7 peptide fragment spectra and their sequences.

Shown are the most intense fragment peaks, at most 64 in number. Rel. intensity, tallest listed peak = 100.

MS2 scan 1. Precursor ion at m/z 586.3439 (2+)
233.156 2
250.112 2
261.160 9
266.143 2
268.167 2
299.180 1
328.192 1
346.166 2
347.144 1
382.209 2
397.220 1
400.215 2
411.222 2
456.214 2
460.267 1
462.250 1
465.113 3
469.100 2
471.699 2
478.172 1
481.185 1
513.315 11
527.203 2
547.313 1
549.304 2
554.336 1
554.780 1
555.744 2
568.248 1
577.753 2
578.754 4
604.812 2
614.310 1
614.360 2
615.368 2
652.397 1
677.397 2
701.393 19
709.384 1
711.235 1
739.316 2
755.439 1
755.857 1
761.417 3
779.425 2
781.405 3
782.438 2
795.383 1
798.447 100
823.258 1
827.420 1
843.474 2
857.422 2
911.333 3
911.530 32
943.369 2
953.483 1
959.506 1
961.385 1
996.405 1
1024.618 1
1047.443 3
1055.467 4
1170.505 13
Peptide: FLLPSTPALGR (almost certain, 99%)
Ion assignments:
mz,ion
798.447,y8
911.530,y9
701.393,y7
513.315,y5
261.160,b2
614.360,y6
1024.618,y10

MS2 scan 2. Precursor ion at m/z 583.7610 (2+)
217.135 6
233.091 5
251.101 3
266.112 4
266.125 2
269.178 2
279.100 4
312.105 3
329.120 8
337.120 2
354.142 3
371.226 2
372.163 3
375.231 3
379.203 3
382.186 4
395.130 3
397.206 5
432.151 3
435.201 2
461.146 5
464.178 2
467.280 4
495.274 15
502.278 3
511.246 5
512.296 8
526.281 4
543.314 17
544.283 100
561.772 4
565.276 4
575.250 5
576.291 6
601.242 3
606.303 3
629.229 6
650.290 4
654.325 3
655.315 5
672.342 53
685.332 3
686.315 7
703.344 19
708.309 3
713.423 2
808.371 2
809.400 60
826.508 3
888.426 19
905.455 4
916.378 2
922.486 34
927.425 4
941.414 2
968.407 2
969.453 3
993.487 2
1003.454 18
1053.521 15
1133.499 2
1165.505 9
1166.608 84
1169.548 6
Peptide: YDGQC[+57.0215]PAVEK (almost certain, 99%)
Ion assignments:
mz,ion
703.344,y6
888.426,y8
1003.454,y9
543.314,y5
686.315,y6-NH3
575.250,parent-NH3++
279.100,b2
251.101,a2
685.332,y6-H2O
464.178,b4

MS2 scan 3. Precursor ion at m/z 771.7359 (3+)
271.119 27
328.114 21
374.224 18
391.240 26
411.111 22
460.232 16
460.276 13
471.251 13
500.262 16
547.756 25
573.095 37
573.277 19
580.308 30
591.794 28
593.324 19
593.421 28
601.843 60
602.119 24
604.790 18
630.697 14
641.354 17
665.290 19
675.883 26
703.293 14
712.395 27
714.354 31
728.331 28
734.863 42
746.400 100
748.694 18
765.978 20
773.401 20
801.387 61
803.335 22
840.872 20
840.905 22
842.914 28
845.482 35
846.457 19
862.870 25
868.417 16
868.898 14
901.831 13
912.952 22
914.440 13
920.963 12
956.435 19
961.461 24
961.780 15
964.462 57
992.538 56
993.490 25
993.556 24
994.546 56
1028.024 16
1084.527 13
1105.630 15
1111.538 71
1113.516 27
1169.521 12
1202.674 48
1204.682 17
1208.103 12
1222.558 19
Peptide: KLGVENC[+57.0215]YFPIFVSQAALEK (highly likely, 90%)
Ion assignments:
mz,ion
746.400,y7
1111.538,b9
801.387,b7
601.843,y11++
964.462,b8
992.538,y9
1202.674,y11
734.863,b12++
845.482,y8
547.756,b9-NH3++
593.324,y11-NH3++
604.790,b10++
641.354,b6
1105.630,y10
460.276,y4
1084.527,y19-NH3++

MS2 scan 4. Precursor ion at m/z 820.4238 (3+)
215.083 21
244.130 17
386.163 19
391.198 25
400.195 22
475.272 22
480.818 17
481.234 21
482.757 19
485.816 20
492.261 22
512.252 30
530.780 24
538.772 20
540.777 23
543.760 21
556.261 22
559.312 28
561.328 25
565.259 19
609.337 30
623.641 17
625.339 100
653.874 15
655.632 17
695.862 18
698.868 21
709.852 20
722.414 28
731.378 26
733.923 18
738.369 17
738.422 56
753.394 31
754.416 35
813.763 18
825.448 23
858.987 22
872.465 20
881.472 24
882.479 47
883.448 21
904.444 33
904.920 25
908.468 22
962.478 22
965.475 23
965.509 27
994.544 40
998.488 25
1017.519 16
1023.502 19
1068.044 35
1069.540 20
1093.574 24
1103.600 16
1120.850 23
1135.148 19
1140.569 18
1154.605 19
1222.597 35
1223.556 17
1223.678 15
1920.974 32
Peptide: DPLTLLGHTELEAAEMILEHAR (highly likely, 90%)
Ion assignments:
mz,ion
625.339,y5
738.422,y6
512.252,y4
965.509,b18-H2O++
731.378,b14++
1069.540,y9
695.862,b13++
1140.569,y10

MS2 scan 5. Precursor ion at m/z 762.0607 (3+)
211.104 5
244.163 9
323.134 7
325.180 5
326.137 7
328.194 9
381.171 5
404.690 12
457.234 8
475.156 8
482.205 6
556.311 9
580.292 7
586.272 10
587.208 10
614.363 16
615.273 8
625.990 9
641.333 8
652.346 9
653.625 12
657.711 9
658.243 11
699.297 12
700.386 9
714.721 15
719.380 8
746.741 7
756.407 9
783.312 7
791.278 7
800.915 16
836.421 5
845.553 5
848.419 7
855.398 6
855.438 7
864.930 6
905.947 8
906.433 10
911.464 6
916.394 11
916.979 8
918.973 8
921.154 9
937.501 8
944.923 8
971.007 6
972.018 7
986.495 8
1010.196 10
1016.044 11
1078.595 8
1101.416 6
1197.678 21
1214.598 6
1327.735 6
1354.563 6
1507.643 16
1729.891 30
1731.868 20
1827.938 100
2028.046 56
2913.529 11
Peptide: AGQSLVEC[+57.0215]LEQALRDVPKDR (highly likely, 90%)
Ion assignments:
mz,ion
1827.938,y15
2028.046,y17
1197.678,y10
614.363,y5
556.311,b6
905.947,y15-NH3++
457.234,b5
864.930,y14++
971.007,y16++

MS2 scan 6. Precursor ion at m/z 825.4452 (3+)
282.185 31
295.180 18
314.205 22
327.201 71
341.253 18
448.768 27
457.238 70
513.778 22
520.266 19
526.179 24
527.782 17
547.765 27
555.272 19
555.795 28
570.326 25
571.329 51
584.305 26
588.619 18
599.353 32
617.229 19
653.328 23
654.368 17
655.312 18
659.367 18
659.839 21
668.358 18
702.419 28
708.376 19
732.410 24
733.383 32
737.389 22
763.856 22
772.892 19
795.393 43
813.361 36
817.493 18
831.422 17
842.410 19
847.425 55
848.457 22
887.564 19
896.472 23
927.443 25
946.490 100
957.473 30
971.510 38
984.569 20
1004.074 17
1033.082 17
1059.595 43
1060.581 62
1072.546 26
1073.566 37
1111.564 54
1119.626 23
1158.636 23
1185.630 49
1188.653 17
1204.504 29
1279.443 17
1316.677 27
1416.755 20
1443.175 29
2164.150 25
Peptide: KLISELDDGTLMVLVNYIYFK (almost certain, 99%)
Ion assignments:
mz,ion
946.490,y7
327.201,internal LVN
457.238,y3
847.425,y6
571.329,y9-NH3++
1185.630,b11
1059.595,y8
971.510,b9
733.383,y5
1316.677,b12
1072.546,b10
584.305,b11-H2O++
2164.150,b19-NH3
570.326,y4
896.472,b8-H2O
1158.636,y9
314.205,internal LIS
708.376,b13++
527.782,b10-H2O++

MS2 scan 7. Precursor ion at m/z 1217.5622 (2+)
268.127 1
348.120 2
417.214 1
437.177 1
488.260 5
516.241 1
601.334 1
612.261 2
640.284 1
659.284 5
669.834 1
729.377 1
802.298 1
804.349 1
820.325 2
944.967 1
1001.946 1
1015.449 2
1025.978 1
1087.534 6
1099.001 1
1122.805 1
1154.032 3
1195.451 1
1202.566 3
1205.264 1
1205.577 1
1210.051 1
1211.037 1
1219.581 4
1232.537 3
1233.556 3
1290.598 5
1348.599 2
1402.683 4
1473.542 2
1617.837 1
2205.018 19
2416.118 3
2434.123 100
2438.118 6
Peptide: GATPMEAC[+57.0215]TIISDPTC[+57.0215]QIAQNR (highly likely, 90%)
Ion assignments:
mz,ion
2434.123,parent
2205.018,y19
1087.534,y9
488.260,y4
1402.683,y12
1202.566,y10
640.284,b7-H2O
601.334,y5

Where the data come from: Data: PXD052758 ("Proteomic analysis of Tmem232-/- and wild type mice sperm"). Taxonomy: Mus musculus. The study asks how loss of the transmembrane protein TMEM232 causes immotile, malformed sperm and male infertility in mice. Sperm from caudal epididymides of three Tmem232 knockout and three wild-type adult mice were compared by TMT-labelled quantitative proteomics. The sample was digested using trypsin. Data acquired on timsTOF Pro. Where isotope peaks gave a fragment's charge, it was converted to its singly charged m/z.